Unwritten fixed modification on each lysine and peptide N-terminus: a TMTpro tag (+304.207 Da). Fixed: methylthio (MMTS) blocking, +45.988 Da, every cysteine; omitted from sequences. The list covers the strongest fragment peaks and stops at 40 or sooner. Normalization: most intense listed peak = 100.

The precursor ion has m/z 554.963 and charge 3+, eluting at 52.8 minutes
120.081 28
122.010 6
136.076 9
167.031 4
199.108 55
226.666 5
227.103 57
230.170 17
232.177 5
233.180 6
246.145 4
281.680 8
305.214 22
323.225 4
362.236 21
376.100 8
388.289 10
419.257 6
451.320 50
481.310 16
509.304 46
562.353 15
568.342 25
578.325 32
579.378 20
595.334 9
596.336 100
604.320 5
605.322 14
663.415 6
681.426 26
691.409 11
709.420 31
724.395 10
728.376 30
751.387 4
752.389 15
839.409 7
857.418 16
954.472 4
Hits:
#1 GFSIPECQK [99%]
PTMs: only the fixed ones
Chemical formula: C61[13C]14H121N13[15N]4O20S2
Theoretical neutral mass: 1661.8766 Da
Backbone bonds with an ion: 8 of 8
Residues the ladder does not order: none
Peak annotations: y1 = 451.320, y2 = 579.378, y3 = 728.376, y4 = 857.418, y5 = 954.472, b1 = 362.236, b2 = 509.304, b3 = 596.336, b4 = 709.420, y2-NH3 = 562.353, y2-NH3^2 = 281.680, y4-H2O = 839.409, b3-H2O = 578.325, b4-H2O = 691.409, a2 = 481.310, a3 = 568.342, a4 = 681.426, int. PE-CO = 199.108, int. PE = 227.103, int. PEC = 376.100, F immonium = 120.081, cleaved tag = 305.214

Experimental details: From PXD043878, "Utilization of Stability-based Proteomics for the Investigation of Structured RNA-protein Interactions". Organism: Homo sapiens. Recorded for this sample: strain: LNCaP; material: nuclear lysate. Digestion was done with trypsin. For these measurements the instrument was Orbitrap Exploris 480 and fragmentation was done by HCD.